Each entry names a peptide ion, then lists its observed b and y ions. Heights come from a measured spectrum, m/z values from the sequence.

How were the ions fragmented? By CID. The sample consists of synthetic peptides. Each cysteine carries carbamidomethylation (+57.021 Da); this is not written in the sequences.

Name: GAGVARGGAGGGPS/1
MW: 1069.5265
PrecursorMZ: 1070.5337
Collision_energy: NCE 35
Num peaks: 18
356.193 16 b_5
374.167 2 y_5
445.204 4 y_6
502.226 9 y_7
512.294 91 b_6
559.247 25 y_8
569.315 13 b_7
626.337 14 b_8
697.374 18 b_9
715.348 24 y_9
754.395 32 b_10
786.385 24 y_10
811.417 40 b_11
868.438 62 b_12
885.454 13 y_11
942.475 84 y_12
965.491 100 b_13
1013.512 18 y_13

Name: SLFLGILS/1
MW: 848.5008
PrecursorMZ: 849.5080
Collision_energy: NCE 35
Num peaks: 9
348.192 3 b_3
389.239 2 y_4
461.276 5 b_4
502.324 8 y_5
518.297 14 b_5
631.381 90 b_6
649.392 12 y_6
744.465 100 b_7
762.476 1 y_7

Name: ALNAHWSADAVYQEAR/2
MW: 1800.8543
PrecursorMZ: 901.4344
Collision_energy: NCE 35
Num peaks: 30
299.171 3 b_3
370.208 2 b_4
375.199 3 y_3
503.257 10 y_4
507.267 22 b_5
648.304 4 y_11^2
650.309 2 b_12^2
666.321 33 y_5
693.347 39 b_6
716.834 37 y_12^2
752.352 10 y_13^2
765.389 11 y_6
780.379 11 b_7
809.374 21 y_14^2
836.426 49 y_7
851.416 8 b_8
865.916 6 y_15^2
951.453 20 y_8
966.443 28 b_9
1022.490 24 y_9
1037.480 10 b_10
1109.522 100 y_10
1136.548 22 b_11
1295.601 85 y_11
1299.612 8 b_12
1427.670 5 b_13
1432.660 19 y_12
1503.698 2 y_13
1556.713 8 b_14
1627.750 3 b_15

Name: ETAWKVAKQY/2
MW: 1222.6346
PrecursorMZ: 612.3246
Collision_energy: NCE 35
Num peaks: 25
182.081 3 y_1
231.098 3 b_2
302.135 8 b_3
308.658 5 b_5^2
310.140 33 y_2
358.192 3 b_6^2
368.721 3 y_6^2
393.711 2 b_7^2
438.235 28 y_3
457.758 18 b_8^2
461.761 13 y_7^2
488.214 15 b_4
497.279 44 y_8^2
509.272 36 y_4
521.788 100 b_9^2
547.803 64 y_9^2
616.309 5 b_5
715.377 31 b_6
736.435 52 y_6
786.414 39 b_7
914.509 85 b_8
922.515 34 y_7
993.552 18 y_8
1042.568 5 b_9
1094.599 3 y_9

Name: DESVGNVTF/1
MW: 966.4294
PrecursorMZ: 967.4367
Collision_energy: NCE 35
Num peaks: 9
431.177 1 b_4
480.245 2 y_4
488.199 2 b_5
537.267 16 y_5
602.242 7 b_6
636.335 15 y_6
701.310 100 b_7
723.367 19 y_7
802.358 43 b_8

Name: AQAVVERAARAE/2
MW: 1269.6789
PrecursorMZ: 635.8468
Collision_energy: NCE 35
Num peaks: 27
200.103 18 b_2
219.098 4 y_2
271.140 41 b_3
337.191 44 y_6^2
370.208 14 b_4
375.199 10 y_3
401.712 1 y_7^2
413.233 2 b_8^2
446.236 16 y_4
448.751 4 b_9^2
451.246 6 y_8^2
469.277 6 b_5
500.780 21 y_9^2
517.273 34 y_5
526.802 100 b_10^2
536.299 45 y_10^2
562.320 39 b_11^2
598.320 22 b_6
600.328 16 y_11^2
673.374 27 y_6
754.421 16 b_7
802.417 5 y_7
825.458 10 b_8
896.495 20 b_9
901.485 9 y_8
1000.553 2 y_9
1071.591 4 y_10

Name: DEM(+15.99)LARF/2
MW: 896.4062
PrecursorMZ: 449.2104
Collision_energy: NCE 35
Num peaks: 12
166.086 45 y_1
245.077 28 b_2
322.187 49 y_2
327.176 28 y_5^2
366.671 100 b_6^2
392.112 45 b_3
393.224 63 y_3
505.196 23 b_4
506.309 57 y_4
576.233 23 b_5
653.344 52 y_5
732.334 71 b_6